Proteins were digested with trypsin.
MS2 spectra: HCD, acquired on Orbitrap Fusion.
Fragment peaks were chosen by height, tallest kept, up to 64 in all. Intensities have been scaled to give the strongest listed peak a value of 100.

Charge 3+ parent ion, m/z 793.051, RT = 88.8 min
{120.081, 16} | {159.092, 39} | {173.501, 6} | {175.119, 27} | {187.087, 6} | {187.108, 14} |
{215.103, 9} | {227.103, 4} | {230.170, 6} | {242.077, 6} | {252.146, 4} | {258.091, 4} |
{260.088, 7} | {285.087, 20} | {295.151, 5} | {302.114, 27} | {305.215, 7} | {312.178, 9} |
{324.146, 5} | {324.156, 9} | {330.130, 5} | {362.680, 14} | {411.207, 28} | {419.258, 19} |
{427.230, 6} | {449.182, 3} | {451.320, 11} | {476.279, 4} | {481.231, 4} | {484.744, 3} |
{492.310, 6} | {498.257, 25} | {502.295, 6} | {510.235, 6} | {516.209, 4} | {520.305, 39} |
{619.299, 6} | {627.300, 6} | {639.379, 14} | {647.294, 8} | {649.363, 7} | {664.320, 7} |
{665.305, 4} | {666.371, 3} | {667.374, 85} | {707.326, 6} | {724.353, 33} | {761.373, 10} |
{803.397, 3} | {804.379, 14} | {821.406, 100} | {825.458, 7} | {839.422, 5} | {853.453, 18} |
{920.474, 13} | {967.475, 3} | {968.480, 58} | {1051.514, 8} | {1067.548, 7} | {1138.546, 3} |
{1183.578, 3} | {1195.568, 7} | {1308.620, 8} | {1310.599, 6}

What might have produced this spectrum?
(tmtpro)-NTFWDVDGSMVPPEWHR
Posterior probability: 0.99
Alternative assignments: none

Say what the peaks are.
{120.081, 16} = immonium F | {159.092, 39} = immonium W | {173.501, 6} = unknown | {175.119, 27} = y1 | {187.087, 6} = unknown | {187.108, 14} = int DV-CO |
{215.103, 9} = int DV | {227.103, 4} = int PE | {230.170, 6} = unknown | {242.077, 6} = int DGS-H2O | {252.146, 4} = unknown | {258.091, 4} = unknown |
{260.088, 7} = int DGS | {285.087, 20} = unknown | {295.151, 5} = y2-NH3 | {302.114, 27} = int WD | {305.215, 7} = cleaved tag | {312.178, 9} = y2 |
{324.146, 5} = int WH | {324.156, 9} = int PPE | {330.130, 5} = int DVD | {362.680, 14} = y5++ | {411.207, 28} = y6++ | {419.258, 19} = b1 |
{427.230, 6} = unknown | {449.182, 3} = int FWD | {451.320, 11} = unknown | {476.279, 4} = unknown | {481.231, 4} = y3-NH3 | {484.744, 3} = unknown |
{492.310, 6} = a2 | {498.257, 25} = y3 | {502.295, 6} = b2-H2O | {510.235, 6} = int PPEW | {516.209, 4} = int WDVD | {520.305, 39} = b2 |
{619.299, 6} = unknown | {627.300, 6} = y4 | {639.379, 14} = a3 | {647.294, 8} = y11-NH3++ | {649.363, 7} = b3-H2O | {664.320, 7} = unknown |
{665.305, 4} = unknown | {666.371, 3} = unknown | {667.374, 85} = b3 | {707.326, 6} = y5-NH3 | {724.353, 33} = y5 | {761.373, 10} = unknown |
{803.397, 3} = y6-H2O | {804.379, 14} = y6-NH3 | {821.406, 100} = y6 | {825.458, 7} = a4 | {839.422, 5} = unknown | {853.453, 18} = b4 |
{920.474, 13} = y7 | {967.475, 3} = unknown | {968.480, 58} = b5 | {1051.514, 8} = y8 | {1067.548, 7} = b6 | {1138.546, 3} = y9 |
{1183.578, 3} = unknown | {1195.568, 7} = y10 | {1308.620, 8} = b9-H2O | {1310.599, 6} = y11

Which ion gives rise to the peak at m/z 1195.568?
The peak at m/z 1195.568 is assigned to y10, which represents the last 10 residues (GSMVPPEWHR), charge 1+.

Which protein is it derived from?
NADH dehydrogenase [ubiquinone] 1 alpha subcomplex subunit 12 (Ndufa12, F1LXA0), residues 76 to 92.

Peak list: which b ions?
b1, b2, b3, b4, b5 and b6.

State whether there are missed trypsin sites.
It has none.